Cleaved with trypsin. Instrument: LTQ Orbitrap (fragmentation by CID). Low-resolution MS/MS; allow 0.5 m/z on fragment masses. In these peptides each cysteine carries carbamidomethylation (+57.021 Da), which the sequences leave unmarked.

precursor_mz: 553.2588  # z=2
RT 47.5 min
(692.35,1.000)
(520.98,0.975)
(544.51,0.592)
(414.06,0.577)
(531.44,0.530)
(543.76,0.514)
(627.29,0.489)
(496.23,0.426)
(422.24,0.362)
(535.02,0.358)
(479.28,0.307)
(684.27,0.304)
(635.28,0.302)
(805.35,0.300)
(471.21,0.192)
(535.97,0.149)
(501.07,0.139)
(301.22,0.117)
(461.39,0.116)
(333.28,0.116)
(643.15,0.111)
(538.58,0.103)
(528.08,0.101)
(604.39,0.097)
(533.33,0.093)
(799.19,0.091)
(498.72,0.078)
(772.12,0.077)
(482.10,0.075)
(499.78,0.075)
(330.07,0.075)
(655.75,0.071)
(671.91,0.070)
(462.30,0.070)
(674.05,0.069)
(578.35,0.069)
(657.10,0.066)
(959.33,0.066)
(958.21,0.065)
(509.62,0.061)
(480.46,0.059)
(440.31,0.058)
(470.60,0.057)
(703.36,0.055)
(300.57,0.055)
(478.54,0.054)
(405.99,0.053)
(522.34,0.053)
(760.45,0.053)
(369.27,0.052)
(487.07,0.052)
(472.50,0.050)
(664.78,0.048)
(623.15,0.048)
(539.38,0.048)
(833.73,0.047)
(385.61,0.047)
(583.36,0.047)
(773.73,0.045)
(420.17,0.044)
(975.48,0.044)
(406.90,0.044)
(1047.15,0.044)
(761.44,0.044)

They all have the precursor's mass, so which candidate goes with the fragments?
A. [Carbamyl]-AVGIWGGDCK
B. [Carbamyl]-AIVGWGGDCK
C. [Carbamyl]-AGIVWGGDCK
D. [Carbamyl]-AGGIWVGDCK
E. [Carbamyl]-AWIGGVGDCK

[Carbamyl]-AWIGGVGDCK (E). Tally of matched b and y ions: 8 for A, 8 for B, 8 for C, 9 for D and 15 for E.

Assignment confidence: good
Matched peaks: 422.24 = y3, 479.28 = y4, 578.35 = y5, 635.28 = y6, 692.35 = y7, 805.35 = y8, 496.23 = y9(2+), 301.22 = b2, 414.06 = b3, 471.21 = b4, 528.08 = b5, 627.29 = b6, 684.27 = b7, 799.19 = b8, 959.33 = b9, 544.51 = prec-H2O(2+), 480.46 = y4+i